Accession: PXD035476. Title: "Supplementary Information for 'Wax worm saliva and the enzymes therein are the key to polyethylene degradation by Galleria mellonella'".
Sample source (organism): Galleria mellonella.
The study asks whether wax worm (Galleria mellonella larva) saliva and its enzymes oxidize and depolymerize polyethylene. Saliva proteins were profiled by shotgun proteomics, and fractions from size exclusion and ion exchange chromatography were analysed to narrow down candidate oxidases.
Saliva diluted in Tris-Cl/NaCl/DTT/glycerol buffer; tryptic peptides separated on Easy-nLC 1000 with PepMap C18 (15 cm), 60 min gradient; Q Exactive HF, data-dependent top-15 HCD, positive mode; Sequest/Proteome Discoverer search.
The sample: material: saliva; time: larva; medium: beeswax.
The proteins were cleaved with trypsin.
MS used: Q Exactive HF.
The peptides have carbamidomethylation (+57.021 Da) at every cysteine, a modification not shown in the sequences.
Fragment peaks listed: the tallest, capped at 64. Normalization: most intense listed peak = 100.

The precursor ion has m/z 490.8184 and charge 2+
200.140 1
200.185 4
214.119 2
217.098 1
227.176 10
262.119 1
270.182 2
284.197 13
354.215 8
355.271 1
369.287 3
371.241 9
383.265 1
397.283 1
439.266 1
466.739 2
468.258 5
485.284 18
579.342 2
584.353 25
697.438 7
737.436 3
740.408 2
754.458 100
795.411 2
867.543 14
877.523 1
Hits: {"LLGLVNPVR": "very strong"}
Modified residues: none
Precursor mass error: +4.5 ppm
Explained intensity: 93%
From protein: Digestive cysteine proteinase 2-like (LOC113517518, A0A6J1WR81)
Organism: Galleria mellonella
Measured neutral mass: 979.622 Da
Peak assignments: 754.46 y7; 584.35 y5; 485.28 y4; 867.54 y8; 284.20 b3; 227.18 b2; 371.24 y3; 354.22 y3-NH3; 697.44 y6; 468.26 y4-NH3; 369.29 a4; 737.44 y7-NH3; 270.18 internal-GLV; 214.12 internal-VN; 397.28 b4; 383.27 internal-LGLV